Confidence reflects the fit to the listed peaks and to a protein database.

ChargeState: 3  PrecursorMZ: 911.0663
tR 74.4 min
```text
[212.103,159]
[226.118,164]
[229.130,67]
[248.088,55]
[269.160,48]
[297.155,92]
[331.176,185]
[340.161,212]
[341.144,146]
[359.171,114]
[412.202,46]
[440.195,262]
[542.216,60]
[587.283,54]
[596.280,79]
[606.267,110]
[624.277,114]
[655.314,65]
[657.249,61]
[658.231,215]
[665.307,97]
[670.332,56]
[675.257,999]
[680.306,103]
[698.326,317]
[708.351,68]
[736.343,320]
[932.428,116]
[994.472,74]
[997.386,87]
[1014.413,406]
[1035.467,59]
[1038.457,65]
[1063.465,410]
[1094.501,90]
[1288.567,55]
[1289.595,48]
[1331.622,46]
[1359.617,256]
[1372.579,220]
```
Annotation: y2 = 248.088 | y7 = 675.257 | y11 = 1014.413 | y15 = 1372.579 | b7 = 624.277 | b11 = 932.428 | b12 = 1063.465 | b15 = 1288.567 | b16 = 1359.617 | y7-H2O = 657.249 | y7-NH3 = 658.231 | y11-NH3 = 997.386 | b7-H2O = 606.267 | a7 = 596.280 | a12 = 1035.467 | a16 = 1331.622 | PGG internal = 212.103 | QP internal = 226.118 | PGAA internal = 297.155 | PGGQ internal = 340.161 | PGAD internal = 341.144 | PGGF internal = 359.171 | PPGGM internal = 440.195 | PGADSN internal = 542.216
Possible identities:
* FYGAGGAPPGGMPGAAPGGFPGGQPGADSND [probable]
Formula: C119H167N33O40S | Theoretical neutral mass: 2730.1769 Da | Mass error: +0.1 ppm | Intensity explained: 73% | Protein: Heat shock protein 70 (SMACR_08900, A0A8S8ZGZ7) | Organism: Sordaria macrospora | Neutral mass: 2730.177 Da | Specificity: one end was not made by the enzyme

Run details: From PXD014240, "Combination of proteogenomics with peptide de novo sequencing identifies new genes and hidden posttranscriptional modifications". The origin of the sample is Sordaria macrospora. Sample details: strain: R19027 (wild type); genotype: wild type; genome: PRJNA391581; material: mycelium; time: 7 days; medium: BMM liquid medium; method: trypsin digestion, pH 8. enzyme=trypsin.